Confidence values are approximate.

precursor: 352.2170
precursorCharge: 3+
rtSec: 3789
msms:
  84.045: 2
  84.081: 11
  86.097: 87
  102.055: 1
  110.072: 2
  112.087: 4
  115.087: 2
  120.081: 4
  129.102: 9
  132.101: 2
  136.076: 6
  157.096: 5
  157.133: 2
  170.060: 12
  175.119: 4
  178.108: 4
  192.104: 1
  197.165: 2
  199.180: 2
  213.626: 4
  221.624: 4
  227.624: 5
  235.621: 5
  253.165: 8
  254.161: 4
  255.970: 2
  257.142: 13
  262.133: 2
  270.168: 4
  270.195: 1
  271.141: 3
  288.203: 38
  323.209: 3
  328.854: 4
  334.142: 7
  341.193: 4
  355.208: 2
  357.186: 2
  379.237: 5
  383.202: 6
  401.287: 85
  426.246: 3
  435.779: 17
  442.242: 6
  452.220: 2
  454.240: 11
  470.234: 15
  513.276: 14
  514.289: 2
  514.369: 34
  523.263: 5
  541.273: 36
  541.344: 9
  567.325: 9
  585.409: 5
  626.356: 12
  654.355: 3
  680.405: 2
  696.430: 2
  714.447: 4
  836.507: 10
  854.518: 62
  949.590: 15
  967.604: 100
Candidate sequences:
* SPREALIRL: 0.99
Mods: none
Molecular formula: C46H83N15O13
Mass error: -0.3 ppm
Explained intensity: 71%
Protein: Zinc finger protein 202 (ZNF202, O95125)
Taxon: Homo sapiens
Neutral mass: 1053.629 Da
Peaks accounted for:
132.101  y1 +L
288.203  y2 +R
401.287  y3 +I
514.369  y4 +L
585.409  y5 +A
714.447  y6 +E
435.779  y7^2 +R
967.604  y8 +P
323.209  y8^3
341.193  b3 +SPR
470.234  b4 +E
235.621  b4^2
541.273  b5 +A
271.141  b5^2
654.355  b6 +L
949.590  y8-H2O
452.220  b4-H2O
523.263  b5-H2O
262.133  b5-H2O^2
157.096  a2
442.242  a4
513.276  a5
254.161  internal-PR
357.186  internal-REA
383.202  internal-PRE
454.240  internal-PREA
567.325  internal-PREAL
680.405  internal-PREALI
84.045  imm. E-H2O
86.097  imm. L/I
102.055  imm. E
112.087  imm. R-NH3

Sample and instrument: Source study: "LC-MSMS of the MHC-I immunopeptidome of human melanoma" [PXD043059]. Taxonomy: Homo sapiens. Recorded for this sample: extract: MHC class I immunoprecipitated peptides. Which protease was used? None; the peptides were measured undigested. The instrument was orbitrap.